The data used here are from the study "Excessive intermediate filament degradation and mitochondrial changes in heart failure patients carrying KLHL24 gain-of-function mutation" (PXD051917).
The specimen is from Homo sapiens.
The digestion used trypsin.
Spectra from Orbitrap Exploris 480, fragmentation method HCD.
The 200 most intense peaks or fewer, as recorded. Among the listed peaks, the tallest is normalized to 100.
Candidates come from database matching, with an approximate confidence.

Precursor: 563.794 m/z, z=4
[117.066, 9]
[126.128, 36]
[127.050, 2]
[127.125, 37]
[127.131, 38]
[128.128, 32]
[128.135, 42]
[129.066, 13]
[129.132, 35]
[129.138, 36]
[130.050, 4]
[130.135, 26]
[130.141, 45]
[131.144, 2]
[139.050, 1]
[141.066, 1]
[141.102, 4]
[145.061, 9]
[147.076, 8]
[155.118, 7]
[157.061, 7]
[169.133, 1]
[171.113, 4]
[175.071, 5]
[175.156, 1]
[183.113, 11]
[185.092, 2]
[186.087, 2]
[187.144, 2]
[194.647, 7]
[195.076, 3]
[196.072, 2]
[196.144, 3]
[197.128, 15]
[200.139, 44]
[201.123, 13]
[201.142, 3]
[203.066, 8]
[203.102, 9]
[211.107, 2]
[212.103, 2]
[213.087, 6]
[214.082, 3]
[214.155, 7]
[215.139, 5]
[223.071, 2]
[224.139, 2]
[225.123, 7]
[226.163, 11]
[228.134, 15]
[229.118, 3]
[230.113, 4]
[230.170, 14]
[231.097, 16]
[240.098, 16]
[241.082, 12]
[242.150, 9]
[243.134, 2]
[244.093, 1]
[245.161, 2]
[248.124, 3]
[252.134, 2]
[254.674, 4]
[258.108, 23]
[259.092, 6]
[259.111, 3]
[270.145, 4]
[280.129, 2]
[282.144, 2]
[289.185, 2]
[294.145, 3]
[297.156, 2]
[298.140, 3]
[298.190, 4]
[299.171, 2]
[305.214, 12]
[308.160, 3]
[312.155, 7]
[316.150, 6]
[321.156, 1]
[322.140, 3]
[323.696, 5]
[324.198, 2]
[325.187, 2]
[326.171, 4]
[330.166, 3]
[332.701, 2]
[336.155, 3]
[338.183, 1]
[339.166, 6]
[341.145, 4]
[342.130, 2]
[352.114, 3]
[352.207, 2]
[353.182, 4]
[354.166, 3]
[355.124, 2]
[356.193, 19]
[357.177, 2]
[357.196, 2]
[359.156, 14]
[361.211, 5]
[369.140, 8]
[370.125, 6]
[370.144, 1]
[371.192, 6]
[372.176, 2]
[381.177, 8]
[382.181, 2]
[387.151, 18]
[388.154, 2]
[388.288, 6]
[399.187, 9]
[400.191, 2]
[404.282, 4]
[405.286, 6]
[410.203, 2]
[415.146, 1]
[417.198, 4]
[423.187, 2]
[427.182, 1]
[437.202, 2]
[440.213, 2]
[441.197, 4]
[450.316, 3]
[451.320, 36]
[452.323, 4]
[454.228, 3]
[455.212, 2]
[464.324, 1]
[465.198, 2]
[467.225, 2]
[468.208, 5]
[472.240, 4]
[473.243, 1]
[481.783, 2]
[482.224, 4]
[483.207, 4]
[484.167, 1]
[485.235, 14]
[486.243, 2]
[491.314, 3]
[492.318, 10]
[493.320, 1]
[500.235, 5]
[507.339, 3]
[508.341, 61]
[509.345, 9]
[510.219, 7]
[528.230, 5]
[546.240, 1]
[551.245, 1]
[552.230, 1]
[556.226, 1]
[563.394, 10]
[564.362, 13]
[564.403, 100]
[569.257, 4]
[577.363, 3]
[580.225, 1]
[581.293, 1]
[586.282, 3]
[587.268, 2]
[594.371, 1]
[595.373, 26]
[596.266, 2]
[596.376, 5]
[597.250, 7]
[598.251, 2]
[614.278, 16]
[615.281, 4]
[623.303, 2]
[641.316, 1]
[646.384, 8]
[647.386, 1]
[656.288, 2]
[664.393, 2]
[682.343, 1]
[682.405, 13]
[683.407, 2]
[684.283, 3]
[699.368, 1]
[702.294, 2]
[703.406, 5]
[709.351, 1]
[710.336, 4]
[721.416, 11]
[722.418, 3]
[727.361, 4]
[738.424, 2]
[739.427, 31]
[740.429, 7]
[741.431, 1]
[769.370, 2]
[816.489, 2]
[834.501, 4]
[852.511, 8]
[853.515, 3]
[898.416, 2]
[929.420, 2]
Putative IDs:
1. NLQEEISDLTEQLGSSGK[TMTpro] - 99%
Molecular formula: C88[13C]7H159N23[15N]2O37; From protein: Myosin-7 (MYH7, P12883); Species: Homo sapiens
Fragment matches: 508.341 y2; 130.141 tag reporter; 200.139 a2; 128.135 tag reporter; 127.131 tag reporter; 127.125 tag reporter; 129.138 tag reporter; 451.320 y1; 126.128 tag reporter; 129.132 tag reporter; 128.128 tag reporter; 739.427 y5; 595.373 y3; 130.135 tag reporter; 258.108 int QE; 356.193 b3; 387.151 int QEE; 240.098 int QE-18; 614.278 b5; 231.097 int TE; 228.134 b2; 197.128 int LT-18; 485.235 b4; 359.156 int TEQ; 201.123 int IS; 682.405 y4; 241.082 int EE-18; 305.214 tag ion; 721.416 y5-18; 226.163 y1^2+; 183.113 int IS-18; 203.102 int TE-28; 145.061 int GS; 509.345 y2 iso1; 242.150 int LQ; 117.066 int GS-28; 203.066 int SD; 147.076 int SS-28; 369.140 int QEE-18; 852.511 y6; 225.123 int EI-18; 740.429 y5 iso1; 312.155 int EIS-18; 597.250 b5-17; 157.061 int SS-18; 214.155 int LQ-28; 213.087 int TE-18; 316.150 int ISD; 259.092 int EE; 339.166 b3-17; 371.192 int LQE; 500.235 int LQEE; 215.139 int LT; 596.376 y3 iso1; 175.071 int SS; 468.208 b4-17; 361.211 y5-18^2+; 353.182 int LQE-18; 417.198 int SDLT; 452.323 y1 iso1; 472.240 int LTEQ; 710.336 b6-17; 230.113 int QE-28; 298.190 y3^2+; 341.145 int TEQ-18; 254.674 y2^2+; 727.361 b6; 834.501 y6-18; 171.113 int LG; 615.281 b5 iso1; 577.363 y3-18; 229.118 int DL; 354.166 int EEI-18; 201.142 a2 iso1; 330.166 int EIS; 491.314 y2-17; 298.140 int ISD-18; 586.282 a5; 722.418 y5-18 iso1; 259.111 int QE iso1; 853.515 y6 iso1; 388.154 int QEE iso1; 481.783 y7-18^2+; 299.171 int QLG; 211.107 b2-17; 127.050 int GS-18; 929.420 b8; 372.176 int EEI; 683.407 y4 iso1; 596.266 b5-18; 357.196 b3 iso1; 486.243 b4 iso1; 187.144 int LT-28; 598.251 b5-17 iso1; 664.393 y4-18; 131.144 tag reporter; 467.225 b4-18; 243.134 int EI; 289.185 y3-18^2+; 332.701 y4-18^2+; 338.183 b3-18; 473.243 int LTEQ iso1; 370.144 int QEE-18 iso1; 709.351 b6-18; 699.368 a6; 741.431 y5 iso2